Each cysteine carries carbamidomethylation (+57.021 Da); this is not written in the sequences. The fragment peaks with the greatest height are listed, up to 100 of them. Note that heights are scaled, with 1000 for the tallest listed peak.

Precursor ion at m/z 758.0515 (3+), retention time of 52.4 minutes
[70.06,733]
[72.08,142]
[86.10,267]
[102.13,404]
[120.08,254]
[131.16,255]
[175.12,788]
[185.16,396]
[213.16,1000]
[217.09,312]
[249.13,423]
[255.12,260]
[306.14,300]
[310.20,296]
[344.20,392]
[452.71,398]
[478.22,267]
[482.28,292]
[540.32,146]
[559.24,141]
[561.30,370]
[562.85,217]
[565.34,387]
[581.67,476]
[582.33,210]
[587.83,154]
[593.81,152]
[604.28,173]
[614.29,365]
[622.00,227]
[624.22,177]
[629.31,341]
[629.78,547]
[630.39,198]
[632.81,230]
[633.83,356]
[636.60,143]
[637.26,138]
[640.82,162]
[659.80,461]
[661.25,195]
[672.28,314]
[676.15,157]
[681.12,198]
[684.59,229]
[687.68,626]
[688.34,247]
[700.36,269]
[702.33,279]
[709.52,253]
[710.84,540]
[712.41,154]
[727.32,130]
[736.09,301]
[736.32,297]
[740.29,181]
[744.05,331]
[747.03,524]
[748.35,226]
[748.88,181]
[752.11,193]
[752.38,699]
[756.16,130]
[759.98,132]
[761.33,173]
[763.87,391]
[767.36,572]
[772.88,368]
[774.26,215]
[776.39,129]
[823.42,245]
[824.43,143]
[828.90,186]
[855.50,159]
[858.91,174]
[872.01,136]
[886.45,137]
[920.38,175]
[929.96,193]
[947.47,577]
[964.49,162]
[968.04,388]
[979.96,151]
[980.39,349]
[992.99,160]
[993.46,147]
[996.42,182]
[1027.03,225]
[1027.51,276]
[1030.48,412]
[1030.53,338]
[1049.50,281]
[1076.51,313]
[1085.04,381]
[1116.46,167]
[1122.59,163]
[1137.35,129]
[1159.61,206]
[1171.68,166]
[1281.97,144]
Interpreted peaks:
| m/z | ion |
|---|---|
| 70.06 | imm. P |
| 72.08 | imm. V |
| 86.10 | imm. L/I |
| 175.12 | y1 |
| 185.16 | a2 |
| 213.16 | b2 |
| 482.28 | y4 |
| 629.31 | b6 |
| 659.80 | y12^2 |
| 752.38 | parent-NH3^3 |
| 763.87 | y14-H2O^2 |
| 772.88 | y14^2 |
| 886.45 | y16^2 |
| 929.96 | y17^2 |
| 992.99 | b19^2 |
| 1030.48 | y19^2 |
| 1049.50 | b20^2 |
Rank 1: LVSNSQVILPNSENTVGGHLR plus a calcium ion in place of two protons (+37.947 Da), site not determined
Match confidence: very low, 30%

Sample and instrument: The biological source of the sample is Morus alba. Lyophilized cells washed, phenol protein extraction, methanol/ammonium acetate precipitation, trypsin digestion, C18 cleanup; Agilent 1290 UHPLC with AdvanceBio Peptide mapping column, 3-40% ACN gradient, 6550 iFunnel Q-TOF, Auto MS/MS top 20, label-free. Experimental condition: material: suspension culture cells; extract: total protein, phenol extraction, tryptic digest; time: 72 h. Enzyme: trypsin. The spectra come from 6550 iFunnel Q-TOF LC/MS, and fragmentation was by CID.